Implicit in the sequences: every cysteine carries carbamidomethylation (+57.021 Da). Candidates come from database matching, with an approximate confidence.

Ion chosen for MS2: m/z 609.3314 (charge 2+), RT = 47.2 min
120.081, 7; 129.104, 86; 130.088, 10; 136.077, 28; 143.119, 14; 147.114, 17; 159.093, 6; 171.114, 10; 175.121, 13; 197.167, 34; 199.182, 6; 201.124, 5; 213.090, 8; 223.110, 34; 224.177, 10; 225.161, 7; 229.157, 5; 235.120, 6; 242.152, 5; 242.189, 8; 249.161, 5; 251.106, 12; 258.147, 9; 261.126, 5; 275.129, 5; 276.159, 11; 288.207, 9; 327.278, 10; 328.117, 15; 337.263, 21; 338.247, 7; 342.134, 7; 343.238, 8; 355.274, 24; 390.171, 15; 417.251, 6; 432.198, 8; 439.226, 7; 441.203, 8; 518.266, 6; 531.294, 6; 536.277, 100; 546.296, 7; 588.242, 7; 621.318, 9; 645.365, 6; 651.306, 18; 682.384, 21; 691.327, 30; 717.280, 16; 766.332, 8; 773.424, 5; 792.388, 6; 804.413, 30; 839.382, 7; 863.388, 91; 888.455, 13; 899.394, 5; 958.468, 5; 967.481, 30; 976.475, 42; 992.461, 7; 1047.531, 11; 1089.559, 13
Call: KLLPDDPYEK
Certainty: almost certain
Modified residues: none | Matched intensity: 63% | Bond coverage: 9 of 9 | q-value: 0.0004 | From protein: Glutathione S-transferase omega-1 (GSTO1, P78417) | Protein positions: 101-110 | Residues the ladder does not order: none
What each peak is:
y1-18: 129.104
y1-17: 130.088
Imm-Y: 136.077
y1: 147.114
internal PD: 213.090
b2-18: 224.177
b2-17: 225.161
b2: 242.189
y2-18: 258.147
internal PY: 261.126
y2: 276.159
a3: 327.278
internal PDD: 328.117
b3-18: 337.263
b3-17: 338.247
b3: 355.274
internal PYE: 390.171
y7^2: 432.198
y3: 439.226
internal LPDD: 441.203
y4-18: 518.266
y4: 536.277
y5: 651.306
b6: 682.384
internal PDDPYE: 717.280
y6: 766.332
y7: 863.388
y8-18: 958.468
y8: 976.475
y9: 1089.559

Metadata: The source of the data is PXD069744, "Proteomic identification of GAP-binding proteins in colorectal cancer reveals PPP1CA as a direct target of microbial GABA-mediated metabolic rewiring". The biological source of the sample is Homo sapiens. Digestion protease: trypsin. Data were collected with HCD fragmentation on Orbitrap Fusion Lumos.